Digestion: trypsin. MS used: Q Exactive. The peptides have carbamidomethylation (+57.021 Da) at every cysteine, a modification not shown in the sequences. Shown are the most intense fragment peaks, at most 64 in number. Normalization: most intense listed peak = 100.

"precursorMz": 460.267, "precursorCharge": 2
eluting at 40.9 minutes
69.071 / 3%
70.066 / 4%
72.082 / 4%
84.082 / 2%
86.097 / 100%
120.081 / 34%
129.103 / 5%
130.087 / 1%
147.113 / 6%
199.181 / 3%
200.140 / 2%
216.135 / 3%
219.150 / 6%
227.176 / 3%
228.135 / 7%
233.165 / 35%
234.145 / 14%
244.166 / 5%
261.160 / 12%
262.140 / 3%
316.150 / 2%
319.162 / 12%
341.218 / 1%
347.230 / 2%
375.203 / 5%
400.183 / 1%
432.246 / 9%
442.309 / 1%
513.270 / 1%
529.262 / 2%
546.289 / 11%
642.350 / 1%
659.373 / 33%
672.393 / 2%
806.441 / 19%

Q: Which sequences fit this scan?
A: {"IFLNIGDK": 0.99}

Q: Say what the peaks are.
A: Imm-K-NH3 (84.082), Imm-L/I (86.097), Imm-F (120.081), y1-H2O+ (129.103), y1-NH3+ (130.087), y1+ (147.113), internal LN-CO (200.140), internal LN (228.135), a2+ (233.165), b2+ (261.160), y2+ (262.140), y3+ (319.162), internal LNI (341.218), internal FLN (375.203), internal NIGD (400.183), y4+ (432.246), y5-NH3+ (529.262), y5+ (546.289), y6-NH3+ (642.350), y6+ (659.373), y7+ (806.441)

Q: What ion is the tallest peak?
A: That peak, m/z 86.097, is Imm-L/I: the immonium ion of leucine or isoleucine.

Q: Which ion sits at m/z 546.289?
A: The peak at m/z 546.289 is assigned to y5+, which represents the last 5 residues (NIGDK), charge 1+.

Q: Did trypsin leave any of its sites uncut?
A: None present.

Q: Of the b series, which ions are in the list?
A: b2.